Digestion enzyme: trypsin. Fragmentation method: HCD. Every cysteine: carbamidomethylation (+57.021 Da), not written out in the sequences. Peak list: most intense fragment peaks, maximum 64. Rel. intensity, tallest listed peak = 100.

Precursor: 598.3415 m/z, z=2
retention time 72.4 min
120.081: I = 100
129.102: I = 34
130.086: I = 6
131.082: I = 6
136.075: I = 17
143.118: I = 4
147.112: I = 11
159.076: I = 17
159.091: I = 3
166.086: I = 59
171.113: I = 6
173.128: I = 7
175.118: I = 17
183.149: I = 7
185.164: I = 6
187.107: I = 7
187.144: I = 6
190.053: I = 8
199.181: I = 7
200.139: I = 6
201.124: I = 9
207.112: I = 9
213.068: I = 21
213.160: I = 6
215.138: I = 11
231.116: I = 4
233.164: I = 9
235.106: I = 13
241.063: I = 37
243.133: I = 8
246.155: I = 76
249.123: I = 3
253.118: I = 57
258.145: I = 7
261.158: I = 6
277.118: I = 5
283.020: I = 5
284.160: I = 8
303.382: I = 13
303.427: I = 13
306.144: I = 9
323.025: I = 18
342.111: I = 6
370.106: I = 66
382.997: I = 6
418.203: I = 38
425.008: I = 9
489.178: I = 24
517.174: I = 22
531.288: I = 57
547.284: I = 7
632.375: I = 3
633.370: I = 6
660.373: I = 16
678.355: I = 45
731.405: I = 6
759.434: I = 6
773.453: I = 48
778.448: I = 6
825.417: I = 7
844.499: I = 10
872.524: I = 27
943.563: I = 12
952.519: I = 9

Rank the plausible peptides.
VGFKDIIVASF
Confidence: 0.99
Lower-ranked matches: none

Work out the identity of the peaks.
- imm. F, 120.081
- a2, 129.102
- y1, 166.086
- y2-H2O, 235.106
- y2, 253.118
- internal VAS, 258.145
- y3-H2O, 306.144
- b5, 547.284
- a6, 632.375
- b6, 660.373
- b7, 773.453
- b8, 872.524
- b9, 943.563